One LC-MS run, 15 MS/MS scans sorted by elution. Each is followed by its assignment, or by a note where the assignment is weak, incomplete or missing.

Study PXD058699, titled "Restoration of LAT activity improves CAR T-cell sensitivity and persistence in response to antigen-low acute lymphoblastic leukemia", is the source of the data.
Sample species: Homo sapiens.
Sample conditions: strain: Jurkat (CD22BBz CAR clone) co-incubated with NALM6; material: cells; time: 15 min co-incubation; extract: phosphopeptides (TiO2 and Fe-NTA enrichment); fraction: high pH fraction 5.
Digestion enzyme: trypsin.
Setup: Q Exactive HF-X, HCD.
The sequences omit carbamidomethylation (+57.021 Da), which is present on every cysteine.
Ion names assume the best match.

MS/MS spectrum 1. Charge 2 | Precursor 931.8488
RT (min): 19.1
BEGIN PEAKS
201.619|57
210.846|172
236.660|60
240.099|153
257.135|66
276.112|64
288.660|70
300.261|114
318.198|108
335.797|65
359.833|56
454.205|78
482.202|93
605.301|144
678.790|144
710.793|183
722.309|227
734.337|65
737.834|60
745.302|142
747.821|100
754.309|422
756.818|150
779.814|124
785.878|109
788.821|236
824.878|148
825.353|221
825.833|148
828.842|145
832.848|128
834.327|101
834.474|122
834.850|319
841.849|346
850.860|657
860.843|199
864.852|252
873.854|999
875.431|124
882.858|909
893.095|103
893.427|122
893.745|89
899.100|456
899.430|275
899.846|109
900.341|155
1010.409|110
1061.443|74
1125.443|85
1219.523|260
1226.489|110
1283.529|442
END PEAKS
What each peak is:
y5 605.301
y6 734.337
y8 1010.409
y9 1125.443
y10 1226.489
y11 1283.529
y12^2 710.793
y9-64 1061.443
y12-64^2 678.790
y13-98^2 745.302
y14-98^2 788.821
b5-98 482.202
precursor-98^2 882.858
precursor-64^2 899.846
precursor-64^2 M+1 900.341
Proposed peptides:
  STSS(ph)HGTDEM(ox)ESSSYR(+6)	toss-up, 55%
  STS(ph)SHGTDEM(ox)ESSSYR(+6)	long shot, 20%
  S(ph)TSSHGTDEM(ox)ESSSYR(+6)	long shot, 20%
Localization is not certain.
Organism: Homo sapiens
Neutral mass: 1861.683 Da

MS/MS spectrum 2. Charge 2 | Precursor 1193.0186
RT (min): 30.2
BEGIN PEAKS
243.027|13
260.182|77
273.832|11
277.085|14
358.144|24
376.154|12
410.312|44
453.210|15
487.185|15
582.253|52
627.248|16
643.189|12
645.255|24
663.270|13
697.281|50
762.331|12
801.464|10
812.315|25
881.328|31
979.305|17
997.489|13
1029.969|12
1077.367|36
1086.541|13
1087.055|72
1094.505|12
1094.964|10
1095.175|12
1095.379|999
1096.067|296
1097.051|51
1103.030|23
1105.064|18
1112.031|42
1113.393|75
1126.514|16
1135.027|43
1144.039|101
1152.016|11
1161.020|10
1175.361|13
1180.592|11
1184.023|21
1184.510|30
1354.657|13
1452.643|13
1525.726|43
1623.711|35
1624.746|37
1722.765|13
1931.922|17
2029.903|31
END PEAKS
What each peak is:
y3 410.312
y13 1452.643
y15 1623.711
y16 1722.765
b3 376.154
b6 663.270
b7 762.331
y11-98 1180.592
y13-98 1354.657
y15-98 1525.726
y20-98^2 1029.969
b3-18 358.144
b4-18 487.185
b6-18 645.255
precursor-98^2 1144.039
precursor-64^2 1161.020
precursor-18^2 1184.023
precursor-17^2 1184.510
Proposed peptides:
  EVM(ox)ESAVGNSSGSGQNEES(ph)PR(+6)K(+4)	likely, 80%
  EVM(ox)ESAVGNSSGS(ph)GQNEESPR(+6)K(+4)	long shot, 5%
Localization is not certain.
Organism: Homo sapiens
Neutral mass: 2384.023 Da

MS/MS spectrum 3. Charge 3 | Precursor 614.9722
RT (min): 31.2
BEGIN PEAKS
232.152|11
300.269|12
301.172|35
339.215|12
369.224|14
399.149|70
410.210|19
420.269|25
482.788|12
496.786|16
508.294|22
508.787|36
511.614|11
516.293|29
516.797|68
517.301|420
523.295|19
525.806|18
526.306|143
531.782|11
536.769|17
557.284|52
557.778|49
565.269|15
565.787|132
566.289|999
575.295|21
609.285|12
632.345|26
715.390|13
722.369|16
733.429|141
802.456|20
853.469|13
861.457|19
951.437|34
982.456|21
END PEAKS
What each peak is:
y9 982.456
b4 420.269
b6 632.345
b8 861.457
y11-98^2 557.284
b7-18 715.390
precursor-17^3 609.285
Proposed peptides:
  R(+6)GSLPDTQPSQGPST(ph)PK(+4)	long shot, 25%
  R(+6)GSLPDTQPSQGPS(ph)TPK(+4)	long shot, 20%
  R(+6)GSLPDTQPS(ph)QGPSTPK(+4)	long shot, 10%
Localization is not certain.
Neutral mass: 1841.895 Da

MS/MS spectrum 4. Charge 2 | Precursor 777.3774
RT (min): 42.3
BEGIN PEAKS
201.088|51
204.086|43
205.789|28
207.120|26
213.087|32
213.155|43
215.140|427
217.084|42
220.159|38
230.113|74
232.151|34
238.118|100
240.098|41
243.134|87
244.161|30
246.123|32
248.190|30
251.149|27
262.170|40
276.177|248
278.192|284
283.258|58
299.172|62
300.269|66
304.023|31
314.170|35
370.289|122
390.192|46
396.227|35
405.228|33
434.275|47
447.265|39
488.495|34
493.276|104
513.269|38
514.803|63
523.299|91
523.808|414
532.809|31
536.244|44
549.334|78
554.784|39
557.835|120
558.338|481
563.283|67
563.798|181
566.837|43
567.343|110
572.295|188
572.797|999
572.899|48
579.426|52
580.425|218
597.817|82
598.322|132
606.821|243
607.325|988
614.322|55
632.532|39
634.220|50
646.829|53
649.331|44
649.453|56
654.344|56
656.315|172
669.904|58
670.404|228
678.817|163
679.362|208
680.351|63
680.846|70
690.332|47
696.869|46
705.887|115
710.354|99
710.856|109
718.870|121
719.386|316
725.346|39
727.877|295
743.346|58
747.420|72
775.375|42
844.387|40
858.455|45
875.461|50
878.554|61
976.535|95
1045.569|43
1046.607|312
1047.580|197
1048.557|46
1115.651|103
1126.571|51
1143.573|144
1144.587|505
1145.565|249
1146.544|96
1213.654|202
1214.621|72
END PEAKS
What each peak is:
y2 283.258
y3 370.289
y5 580.425
y6 747.420
y8 976.535
y9 1047.580
y11^2 656.315
b2 243.134
y6-98 649.453
y7-17 858.455
y8-98 878.554
y11-98 1213.654
y11-98^2 607.325
a2 215.140
Proposed peptides:
  EIPS(ph)ATQS(ph)PISK(+4)K(+4)	near certain, 99%
Elemental formula: C60H98[2H]8N16O27P2
Organism: Homo sapiens
Neutral mass: 1552.740 Da
Residues whose order the peaks leave open: E1-I2, P3-S4, T6-Q7, P9-I10

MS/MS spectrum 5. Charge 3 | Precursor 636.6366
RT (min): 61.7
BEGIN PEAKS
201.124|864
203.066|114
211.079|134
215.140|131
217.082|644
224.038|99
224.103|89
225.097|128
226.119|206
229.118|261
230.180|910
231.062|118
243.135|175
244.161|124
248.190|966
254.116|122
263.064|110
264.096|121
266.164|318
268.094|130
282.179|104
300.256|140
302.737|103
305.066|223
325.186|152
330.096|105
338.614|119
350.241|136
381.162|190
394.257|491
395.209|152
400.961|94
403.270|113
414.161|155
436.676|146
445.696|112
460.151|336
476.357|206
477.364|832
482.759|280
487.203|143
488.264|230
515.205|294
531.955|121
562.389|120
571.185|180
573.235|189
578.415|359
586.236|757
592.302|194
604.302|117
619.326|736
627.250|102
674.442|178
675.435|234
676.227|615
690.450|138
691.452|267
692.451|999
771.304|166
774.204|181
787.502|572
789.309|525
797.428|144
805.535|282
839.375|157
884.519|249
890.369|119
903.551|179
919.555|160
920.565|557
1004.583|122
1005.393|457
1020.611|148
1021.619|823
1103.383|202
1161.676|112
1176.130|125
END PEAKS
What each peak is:
y2 248.190
y4 477.364
y5 578.415
y6 692.451
y7 805.535
y7^2 403.270
y8 920.565
y9 1021.619
b2 217.082
b6 774.204
y2-18 230.180
y6-18 674.442
y6-17 675.435
y8-17 903.551
y9-17 1004.583
y14-98^2 797.428
b4-98 414.161
b6-98 676.227
b7-98 789.309
b8-98 890.369
b9-98 1005.393
int. DI-28 201.124
int. IT 215.140
int. DI 229.118
Proposed peptides:
  SES(ph)QM(ox)DITDINTPK(+4)PK(+4)	very likely, 90%
  S(ph)ESQM(ox)DITDINTPK(+4)PK(+4)	long shot, 5%
Localization is not certain.
Elemental formula: C75H119[2H]8N20O33PS
Organism: Homo sapiens
Neutral mass: 1906.888 Da
Residues whose order the peaks leave open: S1-E2, S3-D6, P13-K14, P15-K16

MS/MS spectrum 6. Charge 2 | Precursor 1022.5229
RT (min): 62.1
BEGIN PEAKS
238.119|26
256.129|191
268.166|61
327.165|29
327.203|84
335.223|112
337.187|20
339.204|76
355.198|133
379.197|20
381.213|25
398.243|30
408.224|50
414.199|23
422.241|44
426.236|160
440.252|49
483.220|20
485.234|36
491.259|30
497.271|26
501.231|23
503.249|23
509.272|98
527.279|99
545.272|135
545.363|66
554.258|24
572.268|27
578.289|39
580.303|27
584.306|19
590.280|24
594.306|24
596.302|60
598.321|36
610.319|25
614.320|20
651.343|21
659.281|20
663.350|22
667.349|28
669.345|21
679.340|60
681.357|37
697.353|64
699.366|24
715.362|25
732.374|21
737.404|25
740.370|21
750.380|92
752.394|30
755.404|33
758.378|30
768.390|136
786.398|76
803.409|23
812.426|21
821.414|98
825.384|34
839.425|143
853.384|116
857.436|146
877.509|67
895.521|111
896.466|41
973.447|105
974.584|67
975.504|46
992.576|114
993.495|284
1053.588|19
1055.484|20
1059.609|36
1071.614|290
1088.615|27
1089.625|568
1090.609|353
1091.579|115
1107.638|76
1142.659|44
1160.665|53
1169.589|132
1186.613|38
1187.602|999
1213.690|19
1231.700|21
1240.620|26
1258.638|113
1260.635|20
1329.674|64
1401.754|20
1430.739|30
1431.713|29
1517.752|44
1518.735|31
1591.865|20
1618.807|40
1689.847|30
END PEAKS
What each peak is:
y3 335.223
y5 545.363
y9 993.495
y11 1187.602
y11^2 594.306
y12 1258.638
y13 1329.674
y14 1430.739
y15 1517.752
y16 1618.807
y17 1689.847
b3 256.129
b4 355.198
b5 426.236
b6 527.279
b7 614.320
b8 715.362
b9 786.398
b10 857.436
y9-98 895.521
y10-98 992.576
y11-98 1089.625
y11-18 1169.589
y12-98 1160.665
y12-18 1240.620
y13-98 1231.700
y15-18^2 750.380
y17-98 1591.865
b3-18 238.119
b4-18 337.187
b5-18 408.224
b6-18 509.272
b7-18 596.302
b8-18 697.353
b9-18 768.390
b10-18 839.425
a4 327.203
int. PAV 268.166
int. PAVA 339.204
int. PPPS 379.197
int. PAVAT 440.252
int. PPSS(ph)PL 659.281
Proposed peptides:
  SPAVATSTAAPPPPSS(ph)PLPSK(+4)	likely, 80%
  SPAVATSTAAPPPPS(ph)SPLPSK(+4)	long shot, 20%
Localization is not certain.
Organism: Homo sapiens
Neutral mass: 2043.031 Da

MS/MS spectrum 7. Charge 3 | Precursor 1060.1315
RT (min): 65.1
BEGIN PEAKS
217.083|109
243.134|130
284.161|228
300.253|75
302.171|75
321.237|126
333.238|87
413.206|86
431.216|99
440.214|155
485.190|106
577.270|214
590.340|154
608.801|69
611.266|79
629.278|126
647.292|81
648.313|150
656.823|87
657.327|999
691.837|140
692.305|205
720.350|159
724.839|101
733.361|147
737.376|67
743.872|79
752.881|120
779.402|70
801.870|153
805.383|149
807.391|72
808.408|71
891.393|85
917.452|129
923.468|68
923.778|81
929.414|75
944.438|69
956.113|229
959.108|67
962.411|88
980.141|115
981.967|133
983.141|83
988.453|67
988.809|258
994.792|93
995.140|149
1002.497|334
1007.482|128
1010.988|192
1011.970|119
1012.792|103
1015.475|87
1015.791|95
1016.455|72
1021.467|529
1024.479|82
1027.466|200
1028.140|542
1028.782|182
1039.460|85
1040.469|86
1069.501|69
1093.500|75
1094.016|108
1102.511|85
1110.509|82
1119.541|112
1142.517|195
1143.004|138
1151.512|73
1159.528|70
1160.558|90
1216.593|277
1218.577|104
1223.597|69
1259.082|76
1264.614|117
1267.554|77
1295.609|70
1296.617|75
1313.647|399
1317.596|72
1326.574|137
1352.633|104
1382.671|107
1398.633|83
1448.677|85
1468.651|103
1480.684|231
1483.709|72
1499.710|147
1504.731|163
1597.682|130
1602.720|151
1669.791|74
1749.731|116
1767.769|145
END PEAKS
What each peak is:
y3 440.214
y4 577.270
y5 692.305
y6 805.383
y9 1119.541
y10 1216.593
y10^2 608.801
y11 1313.647
y11^2 657.327
y15^2 891.393
b3 302.171
b4 431.216
b6 647.292
b7 779.402
b12 1326.574
b14 1468.651
b15 1597.682
y8-17 1015.475
y9-17 1102.511
y11-17 1296.617
y12-98 1382.671
y12-98^2 691.837
y13-98 1483.709
y21-98^2 1151.512
b3-18 284.161
b4-18 413.206
b6-18 629.278
b10-98 1002.497
b15-98 1499.710
b17-98 1767.769
precursor-98^3 1027.466
int. ES 217.083
int. LE 243.134
Proposed peptides:
  STLESEK(+4)PGS(ph)PEAAETS(ph)PPSNIIDHCEK(+4)	near certain, 99%
Elemental formula: C125H194[2H]8N34O56P2S
Organism: Homo sapiens
Neutral mass: 3177.373 Da
Residues whose order the peaks leave open: S1-L3, S5-E6, P8-E12, T16-S17, S20-I22, C26-K28

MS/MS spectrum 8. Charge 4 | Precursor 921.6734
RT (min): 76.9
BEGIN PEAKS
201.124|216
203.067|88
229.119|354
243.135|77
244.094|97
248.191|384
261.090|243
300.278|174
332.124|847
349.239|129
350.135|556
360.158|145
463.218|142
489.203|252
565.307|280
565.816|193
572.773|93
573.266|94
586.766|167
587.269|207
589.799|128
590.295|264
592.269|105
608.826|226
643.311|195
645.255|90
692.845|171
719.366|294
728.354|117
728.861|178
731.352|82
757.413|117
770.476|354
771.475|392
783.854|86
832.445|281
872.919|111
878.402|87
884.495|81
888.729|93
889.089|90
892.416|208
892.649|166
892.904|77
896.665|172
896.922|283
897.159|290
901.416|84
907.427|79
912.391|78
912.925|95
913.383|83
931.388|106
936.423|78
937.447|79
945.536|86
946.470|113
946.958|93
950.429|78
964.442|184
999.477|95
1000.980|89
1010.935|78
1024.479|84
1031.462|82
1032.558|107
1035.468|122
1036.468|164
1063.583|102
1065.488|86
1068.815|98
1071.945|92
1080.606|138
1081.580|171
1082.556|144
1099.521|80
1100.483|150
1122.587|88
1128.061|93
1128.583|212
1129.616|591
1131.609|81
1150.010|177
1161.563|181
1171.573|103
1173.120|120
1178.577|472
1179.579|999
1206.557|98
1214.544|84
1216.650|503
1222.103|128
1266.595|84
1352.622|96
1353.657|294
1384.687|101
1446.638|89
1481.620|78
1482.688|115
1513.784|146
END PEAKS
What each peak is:
y6 719.366
y7 832.445
y8 945.536
y9 1032.558
y10 1129.616
y10^2 565.307
y11 1216.650
y11^2 608.826
y14^2 757.413
y17^2 946.470
y21^2 1128.061
y22^2 1171.573
y23^2 1222.103
y27^3 964.442
y29^3 1031.462
b2 203.067
b3 350.135
b4 463.218
b5 592.269
y17-18^2 937.447
y22-98^2 1122.587
y23-98^2 1173.120
y26-98^2 1353.657
b3-18 332.124
Proposed peptides:
  DSFIENSSSNCTSGSSK(+4)PNS(ph)PSISPSILSNTEHK(+4)	likely, 75%
  DSFIENSSSNCTSGSS(ph)K(+4)PNSPSISPSILSNTEHK(+4)	long shot, 15%
  DSFIENSSSNCTSGS(ph)SK(+4)PNSPSISPSILSNTEHK(+4)	long shot, 10%
Localization is not certain.
Organism: Homo sapiens
Neutral mass: 3682.664 Da

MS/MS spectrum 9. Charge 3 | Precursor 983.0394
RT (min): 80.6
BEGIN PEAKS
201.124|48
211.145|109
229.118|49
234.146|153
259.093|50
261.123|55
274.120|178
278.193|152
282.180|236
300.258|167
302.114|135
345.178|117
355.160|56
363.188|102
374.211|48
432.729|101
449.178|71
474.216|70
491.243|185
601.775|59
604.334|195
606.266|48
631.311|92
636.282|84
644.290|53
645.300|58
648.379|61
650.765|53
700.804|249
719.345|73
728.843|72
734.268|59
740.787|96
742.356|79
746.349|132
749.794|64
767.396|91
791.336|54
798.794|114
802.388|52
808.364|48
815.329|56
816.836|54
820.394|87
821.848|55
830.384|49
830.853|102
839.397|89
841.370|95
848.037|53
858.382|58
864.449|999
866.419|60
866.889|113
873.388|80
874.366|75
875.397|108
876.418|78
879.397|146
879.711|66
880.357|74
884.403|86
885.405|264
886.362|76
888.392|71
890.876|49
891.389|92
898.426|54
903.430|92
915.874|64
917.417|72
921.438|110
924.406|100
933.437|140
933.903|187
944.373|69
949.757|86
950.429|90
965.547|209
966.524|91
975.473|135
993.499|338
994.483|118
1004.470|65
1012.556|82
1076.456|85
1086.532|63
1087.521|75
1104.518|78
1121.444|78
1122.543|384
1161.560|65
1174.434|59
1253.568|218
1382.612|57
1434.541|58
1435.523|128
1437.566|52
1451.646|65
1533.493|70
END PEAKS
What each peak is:
y2 234.146
y3 363.188
y4 491.243
y5 604.334
y6 767.396
y7 864.449
y7^2 432.729
y8 993.499
y9 1122.543
y10 1253.568
y11 1382.612
b2 211.145
b6 719.345
b7 820.394
b8 921.438
y3-18 345.178
y4-17 474.216
y8-18 975.473
y9-18 1104.518
y12-98 1451.646
b7-18 802.388
b8-18 903.430
b9-98 1004.470
b11-98^2 650.765
b12-98^2 734.268
b13-98^2 798.794
int. PYL 374.211
int. PQQDH 606.266
int. PYLQE 631.311
Proposed peptides:
  LPQQDHTTT(ph)T(ph)DS(ph)EMEEPYLQESK	toss-up, 50%
  LPQQDHTT(ph)TT(ph)DS(ph)EMEEPYLQESK	long shot, 25%
  LPQQDHTT(ph)T(ph)TDS(ph)EMEEPYLQESK	long shot, 10%
  LPQQDHT(ph)TTT(ph)DS(ph)EMEEPYLQESK	long shot, 5%
Localization is not certain.
Organism: Homo sapiens
Neutral mass: 2946.096 Da

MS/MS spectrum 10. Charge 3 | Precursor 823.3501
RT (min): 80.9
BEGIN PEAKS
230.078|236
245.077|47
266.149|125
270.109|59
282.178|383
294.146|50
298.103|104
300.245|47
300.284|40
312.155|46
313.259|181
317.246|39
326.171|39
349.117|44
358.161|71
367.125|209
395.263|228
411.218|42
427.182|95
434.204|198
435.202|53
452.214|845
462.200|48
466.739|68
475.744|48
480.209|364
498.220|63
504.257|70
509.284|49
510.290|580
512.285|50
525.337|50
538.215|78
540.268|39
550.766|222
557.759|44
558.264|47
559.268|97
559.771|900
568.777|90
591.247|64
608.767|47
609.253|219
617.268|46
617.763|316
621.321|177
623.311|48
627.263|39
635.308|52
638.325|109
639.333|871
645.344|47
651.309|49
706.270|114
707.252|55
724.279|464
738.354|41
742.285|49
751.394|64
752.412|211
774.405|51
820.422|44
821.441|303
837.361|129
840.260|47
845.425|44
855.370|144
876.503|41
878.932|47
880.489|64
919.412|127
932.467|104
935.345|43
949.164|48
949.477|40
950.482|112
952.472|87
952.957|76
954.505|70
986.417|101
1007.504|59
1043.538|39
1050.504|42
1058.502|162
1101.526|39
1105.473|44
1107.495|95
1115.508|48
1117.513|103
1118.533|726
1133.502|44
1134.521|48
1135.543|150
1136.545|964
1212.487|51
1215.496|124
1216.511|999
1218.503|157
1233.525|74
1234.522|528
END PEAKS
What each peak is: nothing assigned
Proposed peptides: none found
Neutral mass: 2467.028 Da

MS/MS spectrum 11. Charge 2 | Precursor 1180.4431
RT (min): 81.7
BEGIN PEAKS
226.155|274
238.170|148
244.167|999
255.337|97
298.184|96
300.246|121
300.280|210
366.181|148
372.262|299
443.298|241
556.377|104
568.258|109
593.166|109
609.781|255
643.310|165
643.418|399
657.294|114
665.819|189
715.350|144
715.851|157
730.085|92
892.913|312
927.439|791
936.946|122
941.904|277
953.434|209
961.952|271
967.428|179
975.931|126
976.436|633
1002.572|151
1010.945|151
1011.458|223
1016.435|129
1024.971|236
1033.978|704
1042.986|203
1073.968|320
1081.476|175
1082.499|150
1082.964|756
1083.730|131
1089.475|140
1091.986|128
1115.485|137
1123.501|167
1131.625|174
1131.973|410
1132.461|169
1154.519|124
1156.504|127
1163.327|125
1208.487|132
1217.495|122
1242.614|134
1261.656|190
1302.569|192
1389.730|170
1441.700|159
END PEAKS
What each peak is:
y2 244.167
y3 372.262
y4 443.298
y5 556.377
y6 643.418
y9 1002.572
y10 1131.625
y2-18 226.155
y18-98^2 975.931
b6-98 593.166
Proposed peptides:
  SGS(ph)PS(ph)DNS(ph)GAEEMEVSLAKPK	toss-up, 40%
  S(ph)GSPS(ph)DNS(ph)GAEEMEVSLAKPK	long shot, 30%
  S(ph)GS(ph)PSDNS(ph)GAEEMEVSLAKPK	long shot, 15%
Localization is not certain.
Organism: Homo sapiens
Neutral mass: 2358.872 Da

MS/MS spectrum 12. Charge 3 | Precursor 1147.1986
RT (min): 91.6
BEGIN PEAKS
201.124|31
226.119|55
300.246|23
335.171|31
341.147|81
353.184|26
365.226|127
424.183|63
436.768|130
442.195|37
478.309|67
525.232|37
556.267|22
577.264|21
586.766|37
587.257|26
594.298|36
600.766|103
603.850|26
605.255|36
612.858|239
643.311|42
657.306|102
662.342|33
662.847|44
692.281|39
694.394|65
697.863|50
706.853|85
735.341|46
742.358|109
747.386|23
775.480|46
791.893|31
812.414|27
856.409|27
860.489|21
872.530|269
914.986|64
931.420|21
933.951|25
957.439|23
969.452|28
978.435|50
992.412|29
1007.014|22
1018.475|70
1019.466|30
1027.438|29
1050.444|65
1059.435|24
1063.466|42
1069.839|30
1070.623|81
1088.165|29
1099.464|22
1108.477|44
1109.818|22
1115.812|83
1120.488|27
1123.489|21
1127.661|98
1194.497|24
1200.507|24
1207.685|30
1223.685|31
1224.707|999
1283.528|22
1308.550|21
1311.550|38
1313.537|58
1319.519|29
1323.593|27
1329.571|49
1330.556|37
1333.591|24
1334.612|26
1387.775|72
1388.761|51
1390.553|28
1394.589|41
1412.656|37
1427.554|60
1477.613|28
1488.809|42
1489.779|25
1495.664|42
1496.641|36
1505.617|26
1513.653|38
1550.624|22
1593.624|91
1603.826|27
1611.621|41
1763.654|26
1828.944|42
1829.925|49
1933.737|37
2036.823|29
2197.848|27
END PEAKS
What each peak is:
y3 365.226
y4 478.309
y7 775.480
y8 872.530
y8^2 436.768
y10 1070.623
y11 1127.661
y12 1224.707
y12^2 612.858
y13 1387.775
y13^2 694.394
y14 1488.809
y15 1603.826
y17 1828.944
y17^2 914.986
y19^2 1007.014
b13 1427.554
b15 1611.621
y12-17 1207.685
y12-18^2 603.850
b13-98 1329.571
b15-98 1513.653
b15-18 1593.624
b18-18 1933.737
b20-18 2197.848
int. SI 201.124
int. PQ 226.119
int. PQD 341.147
int. PGPT 353.184
int. PQDT 442.195
int. PSPQD 525.232
int. PQDTY 605.255
Proposed peptides:
  T(ph)SSDSALHTSVM(ox)NPSPQDTYPGPTPPSILPSR(+6)	long shot, 25%
  TSSDS(ph)ALHTSVM(ox)NPSPQDTYPGPTPPSILPSR(+6)	long shot, 20%
  TSS(ph)DSALHTSVM(ox)NPSPQDTYPGPTPPSILPSR(+6)	long shot, 15%
  TSSDSALHTS(ph)VM(ox)NPSPQDTYPGPTPPSILPSR(+6)	long shot, 10%
Localization is not certain.
Neutral mass: 3438.574 Da

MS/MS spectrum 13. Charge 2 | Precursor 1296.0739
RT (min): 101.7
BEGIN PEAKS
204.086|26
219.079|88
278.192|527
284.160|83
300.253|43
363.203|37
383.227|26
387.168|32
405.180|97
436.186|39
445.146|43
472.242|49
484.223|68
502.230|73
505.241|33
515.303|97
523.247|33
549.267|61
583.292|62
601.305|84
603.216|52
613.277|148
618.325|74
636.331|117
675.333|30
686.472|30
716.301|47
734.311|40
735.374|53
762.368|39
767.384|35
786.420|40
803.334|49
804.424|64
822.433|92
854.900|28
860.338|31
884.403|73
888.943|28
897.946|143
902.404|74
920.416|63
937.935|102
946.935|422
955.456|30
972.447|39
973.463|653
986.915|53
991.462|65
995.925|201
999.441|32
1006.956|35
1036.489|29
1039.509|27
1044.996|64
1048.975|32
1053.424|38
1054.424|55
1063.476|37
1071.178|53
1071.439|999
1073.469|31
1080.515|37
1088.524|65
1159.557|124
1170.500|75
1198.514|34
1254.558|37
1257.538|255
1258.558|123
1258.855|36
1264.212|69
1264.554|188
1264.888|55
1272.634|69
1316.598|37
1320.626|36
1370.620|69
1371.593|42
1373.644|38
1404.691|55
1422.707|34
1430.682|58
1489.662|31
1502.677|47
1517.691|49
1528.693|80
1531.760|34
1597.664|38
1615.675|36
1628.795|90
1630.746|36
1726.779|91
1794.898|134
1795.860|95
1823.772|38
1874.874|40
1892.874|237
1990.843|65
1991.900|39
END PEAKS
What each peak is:
y2 278.192
y5 613.277
y7 860.338
y9 1071.439
y10 1170.500
y11 1257.538
y12 1370.620
y14 1528.693
y16 1726.779
y18 1990.843
y18^2 995.925
b2 219.079
b4 405.180
b5 502.230
b6 601.305
y5-98 515.303
y6-98 675.333
y7-98 762.368
y9-98 973.463
y9-18 1053.424
y11-98 1159.557
y12-98 1272.634
y15-98 1531.760
y16-18^2 854.900
y18-98 1892.874
y18-98^2 946.935
y18-18^2 986.915
y20-98^2 1044.996
y21-98^2 1088.524
b4-18 387.168
b5-18 484.223
b6-18 583.292
b8-98 767.384
b13-18 1316.598
int. VSP 284.160
int. VSPV 383.227
Proposed peptides:
  SMVSPVPS(ph)PTGTISVPNSCPAS(ph)PR(+6)	near certain, 99%
Elemental formula: C96[13C]6H171N29O41P2S2
Organism: Homo sapiens
Neutral mass: 2590.133 Da
Residues whose order the peaks leave open: S1-M2, V3-S4, P7-S8, P9-T10, G11-T12, P16-N17, S18-C19, P20-S22, P23-R24

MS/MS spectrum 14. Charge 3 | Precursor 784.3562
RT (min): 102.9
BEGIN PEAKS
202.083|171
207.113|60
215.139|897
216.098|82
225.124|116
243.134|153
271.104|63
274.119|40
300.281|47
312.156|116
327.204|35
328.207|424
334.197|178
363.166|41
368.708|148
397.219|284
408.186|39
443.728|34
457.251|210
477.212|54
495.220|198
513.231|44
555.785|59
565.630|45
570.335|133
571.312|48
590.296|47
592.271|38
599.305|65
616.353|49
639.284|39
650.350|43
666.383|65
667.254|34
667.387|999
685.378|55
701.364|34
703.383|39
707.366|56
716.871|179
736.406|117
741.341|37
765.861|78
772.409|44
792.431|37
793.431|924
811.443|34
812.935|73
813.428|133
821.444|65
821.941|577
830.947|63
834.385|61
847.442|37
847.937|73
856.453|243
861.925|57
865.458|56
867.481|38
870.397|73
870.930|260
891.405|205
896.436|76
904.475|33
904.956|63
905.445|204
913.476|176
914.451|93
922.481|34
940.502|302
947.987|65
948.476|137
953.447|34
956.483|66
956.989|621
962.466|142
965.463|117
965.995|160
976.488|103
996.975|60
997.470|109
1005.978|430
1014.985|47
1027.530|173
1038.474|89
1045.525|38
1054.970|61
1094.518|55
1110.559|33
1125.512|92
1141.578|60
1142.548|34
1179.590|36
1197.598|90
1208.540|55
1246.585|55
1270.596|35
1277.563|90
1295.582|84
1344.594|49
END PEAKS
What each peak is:
y2 328.207
y3 457.251
y4 570.335
y5 667.387
y5^2 334.197
y6 834.385
y7 891.405
y8 1038.474
y9 1125.512
y12^2 765.861
y14^2 870.930
y17^2 1054.970
y18^3 741.341
b2 243.134
y6-98 736.406
y6-98^2 368.708
y7-98 793.431
y7-98^2 397.219
y8-98 940.502
y9-98 1027.530
y10-98 1141.578
y12-98^2 716.871
y14-98^2 821.941
y14-18^2 861.925
y15-98^2 905.445
y16-98^2 962.466
y17-98^2 1005.978
b2-18 225.124
b3-18 312.156
b5-98 513.231
b8-18 965.463
b10-18 1208.540
b11-18 1295.582
a2 215.139
int. SN 202.083
int. PLR(+6)EN 616.353
int. PLR(+6)ENS 703.383
Proposed peptides:
  ELSNS(ph)PLR(+6)ENSFGS(ph)PLEFR(+6)	likely, 80%
  ELS(ph)NSPLR(+6)ENSFGS(ph)PLEFR(+6)	long shot, 20%
Localization is not certain.
Organism: Homo sapiens
Neutral mass: 2350.047 Da

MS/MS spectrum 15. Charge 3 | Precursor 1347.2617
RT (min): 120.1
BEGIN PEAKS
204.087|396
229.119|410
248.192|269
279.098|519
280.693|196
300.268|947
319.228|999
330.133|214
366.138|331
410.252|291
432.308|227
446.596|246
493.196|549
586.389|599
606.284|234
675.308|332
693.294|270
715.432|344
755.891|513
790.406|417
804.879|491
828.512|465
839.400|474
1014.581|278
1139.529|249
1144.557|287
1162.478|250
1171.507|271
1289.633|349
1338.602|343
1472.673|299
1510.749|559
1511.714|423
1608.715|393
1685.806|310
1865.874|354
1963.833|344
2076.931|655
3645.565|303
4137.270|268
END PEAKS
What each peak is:
y3 319.228
y4 432.308
y6 586.389
y7 715.432
y8 828.512
y10 1014.581
y15 1511.714
y16 1608.715
y16^2 804.879
b2 279.098
b4 493.196
b5 606.284
b17 1963.833
b18 2076.931
y16-98 1510.749
y16-98^2 755.891
y17-98^2 839.400
y19-98 1865.874
y34-17 3645.565
b6-18 675.308
int. DL 229.119
int. DVD 330.133
Proposed peptides:
  YDVDLSLTTQDTEHDMVISTS(ph)PS(ph)GGSEADIEGPLPAK(+4)	toss-up, 45%
  YDVDLSLTTQDTEHDMVISTS(ph)PSGGS(ph)EADIEGPLPAK(+4)	toss-up, 40%
Localization is not certain.
Neutral mass: 4038.763 Da